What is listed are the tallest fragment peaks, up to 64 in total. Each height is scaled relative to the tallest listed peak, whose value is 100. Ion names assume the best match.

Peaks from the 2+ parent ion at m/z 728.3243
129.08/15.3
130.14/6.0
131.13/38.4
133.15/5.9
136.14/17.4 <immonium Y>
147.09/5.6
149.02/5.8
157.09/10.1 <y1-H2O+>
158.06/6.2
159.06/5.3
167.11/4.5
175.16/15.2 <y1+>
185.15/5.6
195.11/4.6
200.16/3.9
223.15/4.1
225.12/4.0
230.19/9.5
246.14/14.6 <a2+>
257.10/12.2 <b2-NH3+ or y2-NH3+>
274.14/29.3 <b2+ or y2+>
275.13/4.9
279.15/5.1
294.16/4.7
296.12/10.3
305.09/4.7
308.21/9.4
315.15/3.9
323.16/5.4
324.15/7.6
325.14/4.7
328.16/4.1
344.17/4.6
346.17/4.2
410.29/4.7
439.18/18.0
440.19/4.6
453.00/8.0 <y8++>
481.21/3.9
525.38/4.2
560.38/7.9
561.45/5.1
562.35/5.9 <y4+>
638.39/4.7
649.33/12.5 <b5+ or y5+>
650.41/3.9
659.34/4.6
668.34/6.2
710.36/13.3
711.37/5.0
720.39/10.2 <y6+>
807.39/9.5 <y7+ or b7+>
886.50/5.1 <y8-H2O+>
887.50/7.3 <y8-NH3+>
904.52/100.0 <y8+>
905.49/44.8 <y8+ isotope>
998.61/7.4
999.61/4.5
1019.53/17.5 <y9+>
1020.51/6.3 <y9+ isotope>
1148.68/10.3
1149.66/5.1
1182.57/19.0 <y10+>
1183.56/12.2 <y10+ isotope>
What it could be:
1) LC(+57.02)YDPSASQC(+57.02)VR 99%
PTMs: carbamidomethylation on C2 and carbamidomethylation on C10; Precursor mass error: +4.0 ppm; Bonds covered: 6 of 11; Observed mass: 1454.634 Da; Residues the ladder does not order: L1-C2, P5-S6, A7-S8, Q9-V11

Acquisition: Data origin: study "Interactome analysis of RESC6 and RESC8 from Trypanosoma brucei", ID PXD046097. The sample was prepared from Trypanosoma brucei. The protease here was trypsin. Data were collected with HCD fragmentation on Orbitrap Fusion Lumos. Low-resolution MS/MS; allow 0.5 m/z on fragment masses.